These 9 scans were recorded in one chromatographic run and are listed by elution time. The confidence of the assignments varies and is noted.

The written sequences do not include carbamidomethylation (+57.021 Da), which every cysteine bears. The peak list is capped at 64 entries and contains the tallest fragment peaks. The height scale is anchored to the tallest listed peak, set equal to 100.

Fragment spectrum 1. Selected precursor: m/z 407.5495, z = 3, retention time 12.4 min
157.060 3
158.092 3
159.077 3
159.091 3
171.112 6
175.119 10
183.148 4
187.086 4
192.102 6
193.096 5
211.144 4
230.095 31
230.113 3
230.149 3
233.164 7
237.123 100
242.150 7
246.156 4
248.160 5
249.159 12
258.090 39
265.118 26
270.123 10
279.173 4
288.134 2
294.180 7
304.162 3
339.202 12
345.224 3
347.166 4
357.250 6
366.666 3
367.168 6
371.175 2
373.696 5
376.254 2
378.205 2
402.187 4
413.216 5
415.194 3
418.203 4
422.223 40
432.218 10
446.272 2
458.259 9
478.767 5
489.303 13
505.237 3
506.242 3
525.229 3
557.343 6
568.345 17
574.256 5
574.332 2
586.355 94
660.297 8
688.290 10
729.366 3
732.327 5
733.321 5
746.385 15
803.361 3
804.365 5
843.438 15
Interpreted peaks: -
Putative peptide: not identified
Observed mass: 1219.627 Da

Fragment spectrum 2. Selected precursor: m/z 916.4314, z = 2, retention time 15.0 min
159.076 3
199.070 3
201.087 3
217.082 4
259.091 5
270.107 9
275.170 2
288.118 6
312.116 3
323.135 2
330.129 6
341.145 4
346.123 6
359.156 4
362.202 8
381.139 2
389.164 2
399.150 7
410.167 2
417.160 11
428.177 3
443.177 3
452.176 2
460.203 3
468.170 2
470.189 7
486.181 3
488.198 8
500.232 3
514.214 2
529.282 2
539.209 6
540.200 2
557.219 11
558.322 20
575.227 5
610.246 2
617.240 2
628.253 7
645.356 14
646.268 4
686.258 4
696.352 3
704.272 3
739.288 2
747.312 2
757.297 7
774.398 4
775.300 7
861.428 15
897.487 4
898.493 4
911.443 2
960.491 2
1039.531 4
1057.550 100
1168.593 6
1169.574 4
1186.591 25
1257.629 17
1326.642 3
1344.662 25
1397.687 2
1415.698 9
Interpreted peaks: -
Putative peptide: none found
Observed mass: 1830.848 Da

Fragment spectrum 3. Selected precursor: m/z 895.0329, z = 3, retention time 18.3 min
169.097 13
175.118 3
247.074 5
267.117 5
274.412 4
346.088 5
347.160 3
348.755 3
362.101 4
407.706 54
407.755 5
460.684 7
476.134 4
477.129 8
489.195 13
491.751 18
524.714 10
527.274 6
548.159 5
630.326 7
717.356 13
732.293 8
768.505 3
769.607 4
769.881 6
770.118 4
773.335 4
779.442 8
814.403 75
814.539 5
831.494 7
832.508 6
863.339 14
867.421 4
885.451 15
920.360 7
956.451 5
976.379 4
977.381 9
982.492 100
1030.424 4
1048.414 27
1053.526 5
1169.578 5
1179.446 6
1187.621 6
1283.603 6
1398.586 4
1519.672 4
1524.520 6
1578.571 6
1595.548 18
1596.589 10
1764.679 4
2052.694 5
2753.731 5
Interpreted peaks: 169.097 = internal AP; 247.074 = internal DM; 267.117 = a2; 346.088 = internal DDD; 362.101 = internal DMD; 407.706 = y10 2+; 477.129 = internal MDDD; 491.751 = y12 2+; 527.274 = y13 2+; 630.326 = y8; 717.356 = y9; 814.403 = y10; 867.421 = y11-H2O; 885.451 = y11; 982.492 = y12; 1053.526 = y13; 1283.603 = y15; 1398.586 = y16
Putative peptide: MYQGAGGDMDGAMDDDAPAPSGGSGAGPK (prob. 0.90)
Modified residues: none | Calculated mass: 2682.0632 Da | Precursor error: +5.1 ppm | Intensity explained: 58% | Observed mass: 2682.077 Da | Residues the ladder does not order: M1-M13, G22-K29

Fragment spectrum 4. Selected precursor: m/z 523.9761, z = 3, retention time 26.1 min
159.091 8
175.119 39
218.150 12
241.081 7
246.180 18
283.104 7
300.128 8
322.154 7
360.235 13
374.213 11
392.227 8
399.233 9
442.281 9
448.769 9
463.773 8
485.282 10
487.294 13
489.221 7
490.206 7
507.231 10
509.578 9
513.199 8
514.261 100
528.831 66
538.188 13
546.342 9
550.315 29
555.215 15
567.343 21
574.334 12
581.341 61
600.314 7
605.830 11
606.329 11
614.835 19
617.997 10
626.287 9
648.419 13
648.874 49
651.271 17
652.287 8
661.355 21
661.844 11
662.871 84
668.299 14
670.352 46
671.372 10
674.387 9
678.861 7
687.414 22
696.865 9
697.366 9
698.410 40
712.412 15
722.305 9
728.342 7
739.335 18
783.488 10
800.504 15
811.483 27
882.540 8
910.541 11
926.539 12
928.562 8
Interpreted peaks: -
Putative peptide: no peptide assigned
Observed mass: 1568.906 Da

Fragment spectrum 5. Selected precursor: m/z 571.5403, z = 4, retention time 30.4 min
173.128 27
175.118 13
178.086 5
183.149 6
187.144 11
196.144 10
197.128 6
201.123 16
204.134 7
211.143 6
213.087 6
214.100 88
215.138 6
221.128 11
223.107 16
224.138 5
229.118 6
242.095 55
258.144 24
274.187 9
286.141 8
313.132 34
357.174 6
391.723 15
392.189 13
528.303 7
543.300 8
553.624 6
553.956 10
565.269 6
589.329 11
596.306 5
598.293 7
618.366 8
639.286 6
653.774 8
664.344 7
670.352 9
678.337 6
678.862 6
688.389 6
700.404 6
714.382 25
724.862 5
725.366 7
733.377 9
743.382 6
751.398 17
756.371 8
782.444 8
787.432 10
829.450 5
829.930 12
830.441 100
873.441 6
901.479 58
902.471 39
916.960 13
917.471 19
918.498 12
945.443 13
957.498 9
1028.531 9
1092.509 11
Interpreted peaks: 201.123 = y2-NH3; 223.107 = a2; 553.624 = y15 3+; 553.956 = y15 3+ isotope; 596.306 = y6; 724.862 = y13 2+; 725.366 = y13 2+ isotope; 829.930 = y15 2+; 873.441 = y16 2+; 916.960 = y17 2+; 945.443 = y9; 1092.509 = y10
Putative peptide: YSSISSPLEVKFPDHSFGSAK (prob. 0.90)
Modified residues: none | Calculated mass: 2282.1219 Da | Precursor error: +4.5 ppm | Intensity explained: 13% | Observed mass: 2282.132 Da | Residues the ladder does not order: Y1-I4, P7-L8, E9-K11, P13-H15, S16-K21

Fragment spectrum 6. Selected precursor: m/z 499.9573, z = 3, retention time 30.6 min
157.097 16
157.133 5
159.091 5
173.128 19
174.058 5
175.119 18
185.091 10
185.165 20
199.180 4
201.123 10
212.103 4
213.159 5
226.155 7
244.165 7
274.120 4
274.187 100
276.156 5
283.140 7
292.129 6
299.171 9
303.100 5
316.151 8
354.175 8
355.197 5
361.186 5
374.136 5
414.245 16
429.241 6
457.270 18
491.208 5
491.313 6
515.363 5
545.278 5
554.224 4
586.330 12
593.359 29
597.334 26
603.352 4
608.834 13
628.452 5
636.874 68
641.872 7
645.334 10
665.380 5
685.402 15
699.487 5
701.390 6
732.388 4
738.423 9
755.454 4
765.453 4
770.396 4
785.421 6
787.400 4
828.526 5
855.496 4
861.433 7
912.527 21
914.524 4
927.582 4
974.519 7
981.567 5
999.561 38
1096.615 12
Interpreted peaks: 175.119 = y1; 274.120 = internal SGF-H2O; 274.187 = y2; 292.129 = internal SGF; 457.270 = y12 3+; 491.313 = y8 2+; 593.359 = y10 2+; 636.874 = y11 2+; 685.402 = y12 2+; 738.423 = y6-NH3; 755.454 = y6
Putative peptide: GAPSGFILPIRDVR (prob. 0.95)
Modified residues: none | Calculated mass: 1496.8463 Da | Precursor error: +2.5 ppm | Intensity explained: 39% | Observed mass: 1496.850 Da | Residues the ladder does not order: G1-A2, G5-F6, P9-D12

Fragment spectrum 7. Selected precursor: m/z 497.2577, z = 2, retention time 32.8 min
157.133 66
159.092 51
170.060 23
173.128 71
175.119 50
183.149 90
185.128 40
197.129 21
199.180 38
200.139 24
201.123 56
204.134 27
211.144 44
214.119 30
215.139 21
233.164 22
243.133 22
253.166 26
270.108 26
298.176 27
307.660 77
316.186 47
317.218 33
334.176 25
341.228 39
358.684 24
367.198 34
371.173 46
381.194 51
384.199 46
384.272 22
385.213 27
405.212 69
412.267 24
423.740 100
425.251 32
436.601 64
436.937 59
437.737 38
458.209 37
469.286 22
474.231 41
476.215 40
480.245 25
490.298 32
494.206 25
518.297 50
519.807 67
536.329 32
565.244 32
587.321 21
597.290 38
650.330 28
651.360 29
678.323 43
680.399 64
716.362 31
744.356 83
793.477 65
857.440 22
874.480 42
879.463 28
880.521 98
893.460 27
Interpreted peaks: 157.133 = a2; 185.128 = b2; 201.123 = y2-H2O; 298.176 = y3-H2O; 316.186 = y3; 405.212 = b4; 458.209 = y4-H2O; 476.215 = y4; 490.298 = a5; 518.297 = b5; 650.330 = a6; 678.323 = b6
Putative peptide: IAYGICPLS (prob. 0.50); IAYGLCPLS (prob. 0.15)
Leucine and isoleucine cannot be told apart here.
Observed mass: 992.501 Da

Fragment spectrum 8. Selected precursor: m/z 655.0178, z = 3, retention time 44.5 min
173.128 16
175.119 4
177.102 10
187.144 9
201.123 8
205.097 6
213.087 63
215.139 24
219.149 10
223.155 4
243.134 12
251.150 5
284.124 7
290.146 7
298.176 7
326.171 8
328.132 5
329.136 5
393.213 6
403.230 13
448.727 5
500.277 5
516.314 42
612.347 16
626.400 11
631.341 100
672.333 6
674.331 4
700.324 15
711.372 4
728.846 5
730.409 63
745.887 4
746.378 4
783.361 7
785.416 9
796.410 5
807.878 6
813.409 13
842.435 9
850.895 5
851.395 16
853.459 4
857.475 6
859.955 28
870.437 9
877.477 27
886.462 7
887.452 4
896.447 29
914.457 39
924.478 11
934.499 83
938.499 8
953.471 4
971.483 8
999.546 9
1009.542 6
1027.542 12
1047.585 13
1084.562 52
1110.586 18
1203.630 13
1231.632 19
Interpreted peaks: -
Putative peptide: unidentified
Observed mass: 1962.032 Da

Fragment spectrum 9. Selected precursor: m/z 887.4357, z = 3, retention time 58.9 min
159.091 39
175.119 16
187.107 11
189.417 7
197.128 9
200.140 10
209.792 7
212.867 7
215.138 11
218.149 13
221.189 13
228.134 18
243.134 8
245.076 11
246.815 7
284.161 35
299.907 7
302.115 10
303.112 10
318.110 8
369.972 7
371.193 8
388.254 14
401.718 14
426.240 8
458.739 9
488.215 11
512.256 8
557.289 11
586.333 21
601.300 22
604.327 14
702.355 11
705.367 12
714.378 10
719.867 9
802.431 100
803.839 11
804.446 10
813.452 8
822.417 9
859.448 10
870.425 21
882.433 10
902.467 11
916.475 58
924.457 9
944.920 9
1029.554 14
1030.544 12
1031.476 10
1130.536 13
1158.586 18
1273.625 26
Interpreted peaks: 159.091 = immonium W; 200.140 = y2-H2O; 215.138 = internal IE-CO; 218.149 = y2; 228.134 = internal LN; 243.134 = internal IE; 245.076 = internal DE; 302.115 = internal WD; 318.110 = internal DAM; 371.193 = b4; 388.254 = y4; 401.718 = y8 2+; 458.739 = y9 2+; 601.300 = b6; 604.327 = y6; 702.355 = b7; 705.367 = y7; 802.431 = y8; 870.425 = b8-H2O; 916.475 = y9; 1029.554 = y10; 1158.586 = y11; 1273.625 = y12
Putative peptide: LADAMVTWIEAWDELNPTSEGLAK (prob. 0.99)
Modified residues: none | Calculated mass: 2659.2840 Da | Precursor error: +0.5 ppm | Intensity explained: 58% | Observed mass: 2659.285 Da | Residues the ladder does not order: L1-A4, M5-V6, W8-W12, S19-E20, G21-L22, A23-K24

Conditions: In terms of species, the sample is from Nicotiana benthamiana. Sample conditions: material: leaf; treatment: vehicle (DMSO). Proteins were cut into peptides with trypsin. Measured on Q Exactive (HCD).